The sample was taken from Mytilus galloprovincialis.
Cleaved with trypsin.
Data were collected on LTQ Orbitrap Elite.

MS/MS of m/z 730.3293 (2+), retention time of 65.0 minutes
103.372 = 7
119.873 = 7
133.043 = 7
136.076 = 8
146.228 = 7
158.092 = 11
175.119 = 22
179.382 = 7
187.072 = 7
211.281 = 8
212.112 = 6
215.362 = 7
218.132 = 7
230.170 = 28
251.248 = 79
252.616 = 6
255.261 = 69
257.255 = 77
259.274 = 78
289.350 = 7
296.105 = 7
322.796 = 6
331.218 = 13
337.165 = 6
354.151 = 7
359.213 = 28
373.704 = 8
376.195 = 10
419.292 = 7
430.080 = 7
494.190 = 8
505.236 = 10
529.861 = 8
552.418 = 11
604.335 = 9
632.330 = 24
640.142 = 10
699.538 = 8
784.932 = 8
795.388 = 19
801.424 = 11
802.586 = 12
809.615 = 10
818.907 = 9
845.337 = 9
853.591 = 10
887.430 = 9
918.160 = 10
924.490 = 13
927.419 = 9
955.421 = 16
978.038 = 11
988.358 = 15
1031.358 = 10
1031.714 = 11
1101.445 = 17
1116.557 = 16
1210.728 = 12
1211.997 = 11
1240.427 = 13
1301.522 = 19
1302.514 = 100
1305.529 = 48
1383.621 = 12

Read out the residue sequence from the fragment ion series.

Precursor neutral mass is 1458.644 Da (m/z 730.3293, charge state 2+).

y-ion series, C-terminus onward, starting at 19.018 (water plus a proton):
y1 175.119: +156.101 = R
y3 376.195: +201.076 = a gap that fits N + S (order open)
y4 505.236: +129.041 = E
y? 988.358: +483.122 = a gap, left open
y? 1101.445: +113.087 = L/I
From the last y ion to the intact peptide (MH+): 358.21 = E with the terminal +229.16

b series read N-terminus first; origin at a proton (1.007):
b1 359.213: +358.206 = E with the terminal +229.16
b3 632.330: +273.117 = a gap that fits C(+57.02) + L/I, or S + W (order open)
b4 795.388: +163.058 = Y
b5 955.421: +160.033 = C(+57.02)

Across the two ladders, b 632.330 to the complement of y 988.358: 160.03 = C(+57.02)

So far the sequence reads [TMT6plex]-ELC[Carbamidomethyl]YC[Carbamidomethyl]E[201.076]R, with masses in place of the unread parts. Any L could be I.

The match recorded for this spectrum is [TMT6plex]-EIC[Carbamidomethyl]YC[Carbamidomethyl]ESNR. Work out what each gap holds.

Gap 201.076 -> SN (201.075)
The peptide's calculated mass is 1458.643 Da.

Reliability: secure
Identified fragments: y1 175.119, y3 376.195, y4 505.236, y7 988.358, y8 1101.445, b1 359.213, b3 632.330, b4 795.388, b5 955.421, y1-NH3 158.092, a1 331.218, a3 604.335, imm C(cam) 133.043, imm Y 136.076, cleaved tag 230.170